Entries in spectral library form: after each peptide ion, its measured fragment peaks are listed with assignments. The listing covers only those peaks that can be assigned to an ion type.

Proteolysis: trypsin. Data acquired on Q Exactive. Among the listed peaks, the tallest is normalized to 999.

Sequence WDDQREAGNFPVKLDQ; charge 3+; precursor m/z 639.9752
120.08,999 (immonium F)
130.05,191 (y1-NH3)
147.08,202 (y1)
159.09,775 (immonium W)
245.08,94 (y2-NH3)
262.10,120 (y2)
325.22,220 (PVK internal)
350.21,134 (y6²⁺)
357.21,166 (KLD internal)
438.31,223 (PVKL internal)
503.28,338 (y4)
553.33,218 (PVKLD internal)
602.35,125 (y5)
699.40,407 (y6)
751.38,108 (y13²⁺)
941.37,67 (b8-NH3)
958.40,93 (b8)
1055.41,161 (b9-NH3)
1072.44,180 (b9)
Assignment confidence: 99%